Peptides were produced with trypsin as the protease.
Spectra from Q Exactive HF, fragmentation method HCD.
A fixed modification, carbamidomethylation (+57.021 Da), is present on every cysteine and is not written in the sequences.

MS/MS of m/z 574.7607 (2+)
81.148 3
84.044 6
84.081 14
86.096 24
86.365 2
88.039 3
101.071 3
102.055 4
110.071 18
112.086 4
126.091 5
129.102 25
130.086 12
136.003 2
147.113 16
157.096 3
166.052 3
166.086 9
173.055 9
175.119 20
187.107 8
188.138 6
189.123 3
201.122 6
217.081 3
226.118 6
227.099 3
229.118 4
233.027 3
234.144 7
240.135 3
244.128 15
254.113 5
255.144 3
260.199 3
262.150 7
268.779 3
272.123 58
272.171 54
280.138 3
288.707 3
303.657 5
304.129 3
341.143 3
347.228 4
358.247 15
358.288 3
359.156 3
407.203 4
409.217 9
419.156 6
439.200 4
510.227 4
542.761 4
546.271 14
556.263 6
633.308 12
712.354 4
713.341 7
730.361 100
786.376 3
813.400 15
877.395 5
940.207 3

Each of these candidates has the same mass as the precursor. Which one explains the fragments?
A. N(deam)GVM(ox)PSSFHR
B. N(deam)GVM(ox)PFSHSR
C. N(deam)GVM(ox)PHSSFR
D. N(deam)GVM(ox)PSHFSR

D

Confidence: secure
Assigned peaks:
- a1+, 88.039
- immonium H, 110.071
- immonium R-NH3, 112.086
- GV-CO internal, 129.102
- GV internal, 157.096
- b2+, 173.055
- y1+, 175.119
- a3+, 244.128
- b3-H2O+, 254.113
- y2+, 262.150
- b3+, 272.123
- GVM(ox) internal, 304.129
- y7-CH4SO++, 407.203
- y3+, 409.217
- b4+, 419.156
- y7++, 439.200
- p-CH4SO++, 542.761
- y4+, 546.271
- y5+, 633.308
- y6-H2O+, 712.354
- y6+, 730.361
- y7-CH4SO+, 813.400
- y7+, 877.395